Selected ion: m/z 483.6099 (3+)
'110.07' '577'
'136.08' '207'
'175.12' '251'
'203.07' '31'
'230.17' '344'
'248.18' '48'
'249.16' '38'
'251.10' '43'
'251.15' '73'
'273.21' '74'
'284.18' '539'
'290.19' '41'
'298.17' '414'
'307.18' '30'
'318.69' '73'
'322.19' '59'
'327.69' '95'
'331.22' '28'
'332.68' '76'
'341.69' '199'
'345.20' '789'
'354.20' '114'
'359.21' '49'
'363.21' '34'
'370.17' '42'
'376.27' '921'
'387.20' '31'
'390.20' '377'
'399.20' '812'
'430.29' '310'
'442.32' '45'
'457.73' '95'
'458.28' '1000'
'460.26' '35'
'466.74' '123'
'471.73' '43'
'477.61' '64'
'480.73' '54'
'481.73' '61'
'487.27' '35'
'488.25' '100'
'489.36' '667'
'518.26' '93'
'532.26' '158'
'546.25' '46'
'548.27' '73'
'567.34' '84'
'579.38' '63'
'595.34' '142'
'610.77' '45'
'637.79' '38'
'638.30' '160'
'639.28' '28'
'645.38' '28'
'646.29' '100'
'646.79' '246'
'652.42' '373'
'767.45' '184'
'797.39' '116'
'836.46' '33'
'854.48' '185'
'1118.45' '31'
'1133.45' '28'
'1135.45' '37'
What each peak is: 110.07 imm. H, 136.08 imm. Y, 203.07 SD internal, 230.17 cleaved tag, 251.15 LH internal, 298.17 b3++, 332.68 b4-H2O++, 341.69 b4++, 345.20 b1+, 376.27 y1+, 390.20 b5-H2O++, 399.20 b5++, 430.29 a2+, 458.28 b2+, 471.73 b6-H2O++, 477.61 precursor-H2O+++, 480.73 b6++, 487.27 y6-H2O++, 489.36 y2+, 567.34 a3+, 595.34 b3+, 652.42 y3+, 767.45 y4+, 797.39 b5+, 836.46 y5-H2O+, 854.48 y5+
Proposed sequence: [+229.1629]-DLHSDYLK[+229.1629] - 0.99
Modifications: a TMT 6/10/11-plex tag on the N-terminus and a TMT 6/10/11-plex tag on K8; Formula: C60[13C]8H107N13[15N]2O19; Calculated monoisotopic mass: 1447.8077 Da; Precursor error: +0.1 ppm; Bond coverage: 7 of 7; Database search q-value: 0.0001; Protein: URB2 ribosome biogenesis 2 homolog (S. cerevisiae) (Urb2, E9Q7L1); Organism: Mus musculus; Observed mass: 1447.808 Da; Residues the ladder does not order: none

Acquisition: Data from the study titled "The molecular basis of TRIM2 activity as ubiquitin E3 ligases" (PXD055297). The study covers Homo sapiens and Mus musculus. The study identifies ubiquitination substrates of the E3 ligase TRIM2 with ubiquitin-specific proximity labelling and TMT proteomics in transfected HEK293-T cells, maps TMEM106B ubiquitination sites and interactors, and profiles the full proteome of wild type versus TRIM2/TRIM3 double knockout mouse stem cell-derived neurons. Sample conditions: method: TMT isobaric labelling, high pH reversed-phase fractionation, nanoLC-MS/MS DDA; fraction: fraction 11. The peptides result from digestion with trypsin. Peptide fragmentation: HCD.